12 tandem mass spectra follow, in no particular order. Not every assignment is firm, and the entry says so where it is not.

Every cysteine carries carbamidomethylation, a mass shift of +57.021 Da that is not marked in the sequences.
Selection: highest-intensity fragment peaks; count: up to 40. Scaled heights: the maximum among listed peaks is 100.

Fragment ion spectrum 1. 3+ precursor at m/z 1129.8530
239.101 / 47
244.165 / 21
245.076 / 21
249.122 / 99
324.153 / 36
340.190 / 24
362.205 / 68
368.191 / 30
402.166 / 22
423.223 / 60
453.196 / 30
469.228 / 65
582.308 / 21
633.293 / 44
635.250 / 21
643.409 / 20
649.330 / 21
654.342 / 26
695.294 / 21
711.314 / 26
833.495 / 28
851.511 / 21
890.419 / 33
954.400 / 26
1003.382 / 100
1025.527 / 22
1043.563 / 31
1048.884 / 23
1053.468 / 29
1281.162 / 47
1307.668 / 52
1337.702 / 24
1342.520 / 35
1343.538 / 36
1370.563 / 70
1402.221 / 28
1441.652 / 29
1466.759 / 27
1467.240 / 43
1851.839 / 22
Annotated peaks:
y2: 239.101
b2: 249.122
int(PEP): 324.153
b3: 362.205
y3: 402.166
int(PEPV): 423.223
int(PEPE): 453.196
int(EIPE): 469.228
b8: 954.400
y9: 1003.382
b9: 1053.468
y13: 1342.520
Likeliest peptide: TFLMSDCVVVEIPEPEPVPAGNPMDNSGYGY isolated at M+3 [0.90]
Modified residues: only the fixed ones
Chemical formula: C149H222N34O50S3
Monoisotopic mass: 3383.5036 Da
Matched intensity: 43%
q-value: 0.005
Order not shown by the fragments: T1-F2, M4-V8, V10-V18, P19-N22, P23-G28, G30-Y31

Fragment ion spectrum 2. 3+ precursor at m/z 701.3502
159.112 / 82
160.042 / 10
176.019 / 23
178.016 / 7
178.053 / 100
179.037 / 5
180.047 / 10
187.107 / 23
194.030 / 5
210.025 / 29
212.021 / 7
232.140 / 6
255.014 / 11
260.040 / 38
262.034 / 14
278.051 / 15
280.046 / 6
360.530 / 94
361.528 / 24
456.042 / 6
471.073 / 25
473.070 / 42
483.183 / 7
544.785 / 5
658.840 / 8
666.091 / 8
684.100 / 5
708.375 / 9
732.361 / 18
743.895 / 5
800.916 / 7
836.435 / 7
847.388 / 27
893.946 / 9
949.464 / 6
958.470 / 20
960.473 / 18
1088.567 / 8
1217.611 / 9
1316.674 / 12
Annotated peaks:
a2: 159.112
b2: 187.107
y2: 232.140
y10^2: 544.785
y12^2: 658.840
y13^2: 708.375
y7: 732.361
y14^2: 743.895
y15^2: 800.916
y16^2: 836.435
y8: 847.388
y17^2: 893.946
y18-H2O^2: 949.464
y18^2: 958.470
y9: 960.473
y10: 1088.567
y11: 1217.611
y12: 1316.674
Likeliest peptide: SVEDANAVVEKLN(deam)GNTVEGR [0.99]
Modified residues: deamidation on N13
Chemical formula: C86H144N26O35
Monoisotopic mass: 2101.0287 Da
Matched intensity: 36%
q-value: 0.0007
Order not shown by the fragments: S1-V2, G14-E18, G19-R20

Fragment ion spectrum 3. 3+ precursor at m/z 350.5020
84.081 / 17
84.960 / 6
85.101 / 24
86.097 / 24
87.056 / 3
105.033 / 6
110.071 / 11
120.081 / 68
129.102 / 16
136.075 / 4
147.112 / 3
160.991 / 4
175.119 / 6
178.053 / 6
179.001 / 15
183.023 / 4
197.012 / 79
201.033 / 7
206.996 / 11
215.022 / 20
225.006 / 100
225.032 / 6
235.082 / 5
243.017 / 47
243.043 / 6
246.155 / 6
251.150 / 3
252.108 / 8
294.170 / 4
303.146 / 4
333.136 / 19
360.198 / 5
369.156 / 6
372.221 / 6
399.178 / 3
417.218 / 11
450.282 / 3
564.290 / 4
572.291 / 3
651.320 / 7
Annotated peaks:
Imm-N: 87.056
Imm-H: 110.071
Imm-F: 120.081
y1: 175.119
y2: 246.155
y3: 360.198
b3: 399.178
y4: 417.218
y5: 564.290
y6: 651.320
Likeliest peptide: FNHSFGNAR [0.95]
Modified residues: none
Chemical formula: C46H64N16O13
Monoisotopic mass: 1048.4839 Da
Matched intensity: 21%
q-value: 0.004
Order not shown by the fragments: F1-H3

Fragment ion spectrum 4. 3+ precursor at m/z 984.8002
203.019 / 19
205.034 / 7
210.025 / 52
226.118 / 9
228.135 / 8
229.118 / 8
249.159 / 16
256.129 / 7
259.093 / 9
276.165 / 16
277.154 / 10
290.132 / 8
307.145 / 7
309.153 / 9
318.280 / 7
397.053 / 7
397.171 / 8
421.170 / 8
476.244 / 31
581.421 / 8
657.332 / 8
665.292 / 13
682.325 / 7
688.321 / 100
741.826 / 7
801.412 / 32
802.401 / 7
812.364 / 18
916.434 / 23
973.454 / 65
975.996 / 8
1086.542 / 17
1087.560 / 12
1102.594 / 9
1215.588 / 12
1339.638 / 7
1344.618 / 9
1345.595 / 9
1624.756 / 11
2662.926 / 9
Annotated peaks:
int(PQ): 226.118
int(DI): 229.118
a2: 249.159
int(EE): 259.093
y2: 276.165
b2: 277.154
int(YEQ): 421.170
y4: 476.244
b5: 665.292
y6: 688.321
y7: 801.412
b6: 812.364
y8: 916.434
y9: 973.454
y10: 1086.542
y11: 1215.588
y12: 1344.618
Likeliest peptide: LYEQMFGPNSPQTLEELGDIPDAETR isolated at M+2 [0.90]
Modified residues: none
Chemical formula: C128H196N32O46S
Monoisotopic mass: 2949.3702 Da
Matched intensity: 62%
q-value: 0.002
Order not shown by the fragments: L1-Y2, E3-M5, G7-L14, P21-D22, A23-E24, T25-R26

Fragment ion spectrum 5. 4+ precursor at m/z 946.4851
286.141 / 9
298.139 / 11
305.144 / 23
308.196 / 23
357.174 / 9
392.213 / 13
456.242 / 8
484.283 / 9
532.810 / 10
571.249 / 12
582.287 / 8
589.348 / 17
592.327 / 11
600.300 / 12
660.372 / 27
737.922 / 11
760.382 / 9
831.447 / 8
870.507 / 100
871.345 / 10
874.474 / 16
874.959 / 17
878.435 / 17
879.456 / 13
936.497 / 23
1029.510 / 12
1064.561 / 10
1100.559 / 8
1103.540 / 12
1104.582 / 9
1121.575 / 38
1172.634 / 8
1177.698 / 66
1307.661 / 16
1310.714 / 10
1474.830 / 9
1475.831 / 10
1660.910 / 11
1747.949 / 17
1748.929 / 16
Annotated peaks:
int(GDL): 286.141
int(PAE): 298.139
y4: 305.144
int(PLP): 308.196
int(AGDL): 357.174
b9^2: 484.283
b10^2: 532.810
int(PAEWS): 571.249
b11^2: 589.348
b6: 660.372
b14^2: 737.922
y9: 760.382
b8: 870.507
b16^2: 874.474
b11: 1177.698
b14: 1474.830
b14 M+1: 1475.831
b15: 1660.910
b16: 1747.949
Likeliest peptide: KPTVYAPLPPLPAEWSPFTLASDDGGAATAAGDLVSGAA isolated at M+1 [0.90]
Modified residues: none
Chemical formula: C172H261N41O55
Monoisotopic mass: 3780.8887 Da
Matched intensity: 59%
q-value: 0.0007
Order not shown by the fragments: K1-A6, P7-L8, P12-E14, P17-A30, A31-V35, S36-A39

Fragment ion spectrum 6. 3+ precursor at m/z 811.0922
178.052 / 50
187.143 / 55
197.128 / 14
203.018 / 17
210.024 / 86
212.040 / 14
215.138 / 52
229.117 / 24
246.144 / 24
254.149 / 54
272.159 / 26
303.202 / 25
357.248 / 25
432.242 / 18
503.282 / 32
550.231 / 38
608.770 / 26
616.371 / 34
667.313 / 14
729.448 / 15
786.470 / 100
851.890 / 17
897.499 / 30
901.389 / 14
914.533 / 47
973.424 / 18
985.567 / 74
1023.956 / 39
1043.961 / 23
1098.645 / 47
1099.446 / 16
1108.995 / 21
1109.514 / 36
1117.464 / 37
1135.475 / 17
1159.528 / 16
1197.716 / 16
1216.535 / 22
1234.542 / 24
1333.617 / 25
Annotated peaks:
int(DL): 229.117
y3: 303.202
y4: 432.242
y5: 503.282
y6: 616.371
y7: 729.448
y8: 786.470
y9-NH3: 897.499
y9: 914.533
y10: 985.567
y11: 1098.645
b12-H2O: 1117.464
b12: 1135.475
y12: 1197.716
b13-H2O: 1216.535
b13: 1234.542
b14: 1333.617
Likeliest peptide: TN(deam)DLAGDGTTTSVVLAQGLIAEGVK [0.80]; else another sequence or form [0.20]

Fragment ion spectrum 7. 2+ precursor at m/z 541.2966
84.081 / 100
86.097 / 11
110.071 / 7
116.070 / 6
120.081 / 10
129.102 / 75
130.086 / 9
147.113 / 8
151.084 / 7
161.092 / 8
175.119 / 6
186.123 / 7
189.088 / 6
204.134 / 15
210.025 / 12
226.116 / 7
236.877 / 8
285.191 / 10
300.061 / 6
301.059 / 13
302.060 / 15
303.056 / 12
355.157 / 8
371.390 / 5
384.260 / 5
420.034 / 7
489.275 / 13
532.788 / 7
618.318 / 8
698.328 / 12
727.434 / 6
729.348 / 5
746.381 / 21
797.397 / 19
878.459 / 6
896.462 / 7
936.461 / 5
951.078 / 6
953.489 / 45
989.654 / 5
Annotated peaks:
Imm-K-NH3: 84.081
Imm-L/I: 86.097
y1-H2O: 129.102
y1-NH3: 130.086
y1: 147.113
b2: 186.123
y2: 204.134
b3: 285.191
y3: 355.157
b4: 384.260
precursor-NH3^2: 532.788
y6: 698.328
b7: 727.434
y7: 797.397
b8: 878.459
y8: 896.462
y9-NH3: 936.461
y9: 953.489
Likeliest peptide: KGVVTLEEGK with a sodium ion in place of a proton (+21.982 Da) (unlocalised) [0.90]

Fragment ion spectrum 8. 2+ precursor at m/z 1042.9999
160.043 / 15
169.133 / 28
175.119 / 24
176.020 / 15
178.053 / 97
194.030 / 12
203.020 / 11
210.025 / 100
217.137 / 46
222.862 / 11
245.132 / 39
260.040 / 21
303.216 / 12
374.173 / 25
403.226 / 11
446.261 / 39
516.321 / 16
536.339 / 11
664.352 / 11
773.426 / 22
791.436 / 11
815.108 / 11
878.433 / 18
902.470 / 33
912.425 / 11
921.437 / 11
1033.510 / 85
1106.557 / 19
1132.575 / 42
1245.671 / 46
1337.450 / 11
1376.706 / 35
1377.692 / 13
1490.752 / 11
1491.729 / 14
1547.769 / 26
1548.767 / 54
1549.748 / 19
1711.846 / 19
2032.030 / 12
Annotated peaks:
y1: 175.119
a2: 217.137
b2: 245.132
y2: 303.216
b3: 374.173
y4: 516.321
y6: 773.426
y7: 902.470
y8: 1033.510
y9: 1132.575
y10: 1245.671
y11: 1376.706
y12: 1490.752
y13: 1547.769
y13 M+1: 1548.767
Likeliest peptide: LMEYGNMLVMEQENVKR isolated at M+1 [0.55]; else LMEYGN(deam)MLVMEQENVKR [0.30]
A deamidated peptide is hard to tell from a heavier isotope of the unmodified one.

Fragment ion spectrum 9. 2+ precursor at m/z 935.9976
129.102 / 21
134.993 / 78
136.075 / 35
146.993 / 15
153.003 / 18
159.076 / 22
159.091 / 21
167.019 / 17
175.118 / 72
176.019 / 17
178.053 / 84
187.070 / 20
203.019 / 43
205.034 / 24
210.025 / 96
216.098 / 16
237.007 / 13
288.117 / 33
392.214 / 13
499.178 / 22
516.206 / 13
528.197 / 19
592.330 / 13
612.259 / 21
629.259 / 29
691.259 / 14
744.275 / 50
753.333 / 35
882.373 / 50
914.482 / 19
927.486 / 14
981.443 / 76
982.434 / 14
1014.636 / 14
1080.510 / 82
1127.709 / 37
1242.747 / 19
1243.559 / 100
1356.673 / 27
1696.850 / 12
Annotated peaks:
Imm-Y: 136.075
y1: 175.118
b2: 216.098
b5: 629.259
b6: 744.275
precursor-NH3^2: 927.486
y10: 1014.636
y11: 1127.709
y12: 1242.747
b16: 1696.850
Likeliest peptide: SQYLDDIAILTGATVIR + a sodium ion in place of a proton (+21.982 Da) (site open) [0.40]; else another sequence or form [0.60]

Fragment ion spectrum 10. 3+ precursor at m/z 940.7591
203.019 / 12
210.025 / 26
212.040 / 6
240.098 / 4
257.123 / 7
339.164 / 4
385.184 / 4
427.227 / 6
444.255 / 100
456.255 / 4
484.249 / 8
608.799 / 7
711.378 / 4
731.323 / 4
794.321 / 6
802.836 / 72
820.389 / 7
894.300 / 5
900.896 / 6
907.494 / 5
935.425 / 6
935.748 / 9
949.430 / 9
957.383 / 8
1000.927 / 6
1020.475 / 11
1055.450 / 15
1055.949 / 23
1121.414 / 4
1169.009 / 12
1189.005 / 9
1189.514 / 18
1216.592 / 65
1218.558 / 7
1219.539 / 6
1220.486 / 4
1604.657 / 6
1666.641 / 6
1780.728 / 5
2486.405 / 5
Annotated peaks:
b3-NH3: 240.098
b3: 257.123
b4: 385.184
y4-NH3: 427.227
y4: 444.255
a5: 456.255
b5: 484.249
y11^2: 608.799
b7: 711.378
y7: 820.389
b9: 907.494
y8: 949.430
y17^2: 957.383
y9: 1020.475
y19^2: 1055.450
y19^2 M+1: 1055.949
y21^2: 1169.009
y11: 1216.592
y22^2: 1218.558
b15: 1604.657
Likeliest peptide: GAQQVNLPVPEGCTDPVAENFDPTAR plus a calcium ion in place of two protons (+37.947 Da), site not determined [0.40]; else another sequence or form [0.60]

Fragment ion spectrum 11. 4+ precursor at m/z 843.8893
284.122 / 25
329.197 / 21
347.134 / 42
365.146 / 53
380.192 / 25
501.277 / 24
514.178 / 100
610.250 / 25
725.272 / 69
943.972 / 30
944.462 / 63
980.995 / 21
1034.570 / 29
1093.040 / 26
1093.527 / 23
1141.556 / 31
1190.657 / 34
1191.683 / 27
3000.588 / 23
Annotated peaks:
int(PAD): 284.122
b3-H2O: 347.134
b3: 365.146
int(PNPA): 380.192
int(PADDD): 514.178
int(PNPADD): 610.250
y16^2: 943.972
y8: 1034.570
y10: 1190.657
Likeliest peptide: NSYPNPADDDPPEAPEDSMHGVSKFQQIQR isolated at M+3 [0.60]; else another sequence or form [0.40]

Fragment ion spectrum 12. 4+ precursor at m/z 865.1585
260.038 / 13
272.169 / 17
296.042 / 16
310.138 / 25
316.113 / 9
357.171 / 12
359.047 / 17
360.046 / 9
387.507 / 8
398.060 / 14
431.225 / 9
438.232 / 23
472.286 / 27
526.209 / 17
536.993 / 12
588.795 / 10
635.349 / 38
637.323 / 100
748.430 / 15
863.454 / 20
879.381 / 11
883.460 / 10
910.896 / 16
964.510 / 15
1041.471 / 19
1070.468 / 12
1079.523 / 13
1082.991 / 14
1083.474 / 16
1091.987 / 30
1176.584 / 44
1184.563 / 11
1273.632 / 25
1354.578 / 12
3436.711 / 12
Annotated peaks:
y2: 272.169
int(PPD): 310.138
b4: 438.232
y4: 472.286
int(PPDTD): 526.209
y10^2: 588.795
y5: 635.349
y11^2: 637.323
y6: 748.430
y7: 863.454
b8: 879.381
y8: 964.510
b17^2: 1041.471
y9: 1079.523
b18-H2O^2: 1082.991
b18-NH3^2: 1083.474
b18^2: 1091.987
y10: 1176.584
y11: 1273.632
b23^2: 1354.578
Likeliest peptide: KPPDPDNDVYDFREMYVTPPDTDIYSIPR isolated at M+2 [0.90]
Modified residues: none
Chemical formula: C155H227N37O51S
Monoisotopic mass: 3454.6027 Da
Matched intensity: 73%
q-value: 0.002
Order not shown by the fragments: K1-D4, P5-D8, V9-V17, S26-I27, P28-R29

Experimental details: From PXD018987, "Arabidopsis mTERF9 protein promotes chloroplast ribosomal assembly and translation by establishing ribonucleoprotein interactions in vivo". The sample was sourced from Arabidopsis thaliana. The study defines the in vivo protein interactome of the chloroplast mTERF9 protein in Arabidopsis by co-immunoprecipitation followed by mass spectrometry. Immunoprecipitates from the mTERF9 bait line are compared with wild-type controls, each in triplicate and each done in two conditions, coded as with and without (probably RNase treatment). Protein digestion was performed with trypsin. The mass spectrometer was Q Exactive.